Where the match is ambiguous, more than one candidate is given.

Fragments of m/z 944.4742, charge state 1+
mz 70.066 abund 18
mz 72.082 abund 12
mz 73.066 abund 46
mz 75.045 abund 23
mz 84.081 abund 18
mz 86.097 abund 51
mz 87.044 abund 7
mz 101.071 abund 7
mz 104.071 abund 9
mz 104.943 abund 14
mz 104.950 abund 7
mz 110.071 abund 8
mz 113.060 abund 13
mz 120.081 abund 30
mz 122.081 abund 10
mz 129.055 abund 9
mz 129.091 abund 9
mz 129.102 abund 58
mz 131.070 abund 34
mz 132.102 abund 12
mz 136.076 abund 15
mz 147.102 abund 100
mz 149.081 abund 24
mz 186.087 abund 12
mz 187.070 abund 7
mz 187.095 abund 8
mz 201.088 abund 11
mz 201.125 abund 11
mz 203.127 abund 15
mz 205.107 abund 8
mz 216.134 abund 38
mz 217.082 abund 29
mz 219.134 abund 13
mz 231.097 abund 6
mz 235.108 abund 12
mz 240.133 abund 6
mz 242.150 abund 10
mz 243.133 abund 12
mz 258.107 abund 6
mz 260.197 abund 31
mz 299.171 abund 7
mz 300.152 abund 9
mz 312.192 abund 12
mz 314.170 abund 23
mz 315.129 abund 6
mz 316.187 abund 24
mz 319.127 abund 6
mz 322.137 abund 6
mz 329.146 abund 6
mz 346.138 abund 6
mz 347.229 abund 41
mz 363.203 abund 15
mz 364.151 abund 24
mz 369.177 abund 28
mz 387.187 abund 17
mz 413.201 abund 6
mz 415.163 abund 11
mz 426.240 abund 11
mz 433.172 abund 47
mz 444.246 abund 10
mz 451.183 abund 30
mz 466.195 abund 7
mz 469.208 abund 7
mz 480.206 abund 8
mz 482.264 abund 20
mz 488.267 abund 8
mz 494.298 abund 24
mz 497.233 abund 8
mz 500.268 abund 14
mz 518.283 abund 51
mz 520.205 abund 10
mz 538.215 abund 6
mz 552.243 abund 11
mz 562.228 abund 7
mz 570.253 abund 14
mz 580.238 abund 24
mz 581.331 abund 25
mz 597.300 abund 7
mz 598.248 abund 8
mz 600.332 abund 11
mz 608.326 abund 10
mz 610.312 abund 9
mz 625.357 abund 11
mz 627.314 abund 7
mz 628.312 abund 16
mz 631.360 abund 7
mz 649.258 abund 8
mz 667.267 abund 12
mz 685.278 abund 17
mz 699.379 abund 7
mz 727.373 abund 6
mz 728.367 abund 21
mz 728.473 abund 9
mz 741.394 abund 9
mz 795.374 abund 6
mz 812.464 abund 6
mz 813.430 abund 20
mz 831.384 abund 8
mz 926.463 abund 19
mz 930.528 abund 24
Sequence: SEFSFSKL
Match probability: 99%
Modifications: none
Elemental formula: C44H65N9O14
Precursor mass error: +1.9 ppm
Species: Homo sapiens
Residues whose order the peaks leave open: S1-E2
Fragment ions: 86.097 is imm. L/I | 433.172 is b4-H2O | 347.229 is y3 | 260.197 is y2 | 451.183 is b4 | 120.081 is imm. F | 217.082 is b2 | 581.331 is y5 | 494.298 is y4 | 580.238 is b5-H2O | 364.151 is b3 | 926.463 is prec-H2O | 84.081 is imm. K-NH3 | 685.278 is b6 | 363.203 is internal-FSK | 570.253 is a5 | 132.102 is y1 | 667.267 is b6-H2O | 598.248 is b5 | 469.208 is internal-FSFS | 795.374 is b7-H2O | 322.137 is internal-SFS
Probable co-eluting peptide: GELSIQPSL, charge 1, m/z 943.51; its peaks: 187.070 is b2 | 219.134 is y2 | 316.187 is y3 | 387.187 is b4 | 444.246 is y4 | 500.268 is b5

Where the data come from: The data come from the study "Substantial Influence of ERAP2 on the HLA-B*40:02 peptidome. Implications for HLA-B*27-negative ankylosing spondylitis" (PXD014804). The sample analysed here came from Homo sapiens. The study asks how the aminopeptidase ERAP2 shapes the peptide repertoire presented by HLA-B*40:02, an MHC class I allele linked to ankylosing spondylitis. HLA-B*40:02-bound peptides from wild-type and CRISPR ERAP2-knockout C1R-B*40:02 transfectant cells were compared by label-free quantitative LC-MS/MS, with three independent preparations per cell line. Conditions of this sample: strain: HMy2.C1R transfected with HLA-B*40:02; material: B lymphoblastoid cells; extract: HLA class I-bound peptides (W6/32 immunoaffinity, acid elution). No digest: the peptides were measured without adding a protease. Fragmentation was carried out by HCD, with Q Exactive as the instrument.